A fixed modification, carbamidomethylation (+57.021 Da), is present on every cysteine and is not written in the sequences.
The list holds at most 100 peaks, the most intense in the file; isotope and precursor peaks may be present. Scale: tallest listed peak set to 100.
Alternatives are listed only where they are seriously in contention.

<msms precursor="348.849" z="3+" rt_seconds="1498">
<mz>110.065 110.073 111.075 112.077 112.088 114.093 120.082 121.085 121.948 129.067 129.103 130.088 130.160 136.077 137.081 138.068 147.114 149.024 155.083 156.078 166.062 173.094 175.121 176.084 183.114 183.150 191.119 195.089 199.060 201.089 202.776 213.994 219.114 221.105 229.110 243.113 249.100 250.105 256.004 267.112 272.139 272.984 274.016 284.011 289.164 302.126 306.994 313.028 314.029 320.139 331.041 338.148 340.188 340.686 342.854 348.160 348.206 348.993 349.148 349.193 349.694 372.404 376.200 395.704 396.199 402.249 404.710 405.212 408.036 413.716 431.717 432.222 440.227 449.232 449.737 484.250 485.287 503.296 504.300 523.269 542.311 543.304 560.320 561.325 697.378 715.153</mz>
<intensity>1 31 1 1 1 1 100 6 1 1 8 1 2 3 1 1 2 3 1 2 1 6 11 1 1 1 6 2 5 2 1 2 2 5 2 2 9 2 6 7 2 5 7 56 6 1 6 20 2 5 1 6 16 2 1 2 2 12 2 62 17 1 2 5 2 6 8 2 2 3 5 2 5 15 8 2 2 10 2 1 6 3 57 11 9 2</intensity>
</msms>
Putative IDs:
- FAEHGTLNR: very high, 99%
Mods: none
Monoisotopic mass: 1043.5148 Da
Taxon: Homo sapiens
Neutral mass: 1043.525 Da
Residues whose order the peaks leave open: none
Ions assigned:
110.073 → H immonium
111.075 → H immonium isotope
112.088 → R-NH3 immonium
120.082 → F immonium
121.085 → F immonium isotope
173.094 → int. AE-CO
175.121 → y1
191.119 → a2
195.089 → int. HG
201.089 → int. AE
219.114 → b2
243.113 → b4++
249.100 → int. EH-H2O
250.105 → int. EH-H2O isotope
267.112 → int. EH
272.139 → y2-NH3
289.164 → y2
320.139 → int. AEH-H2O
338.148 → int. AEH
340.188 → y6-H2O++
340.686 → y6-H2O++ isotope
402.249 → y3
404.710 → y7-H2O++
405.212 → y7-H2O++ isotope
413.716 → y7++
440.227 → y8-H2O++
449.232 → y8++
449.737 → y8++ isotope
485.287 → y4-H2O
503.296 → y4
504.300 → y4 isotope
542.311 → y5-H2O
560.320 → y5
561.325 → y5 isotope
697.378 → y6

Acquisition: The sample originates from Homo sapiens. MS/MS fragmentation: HCD.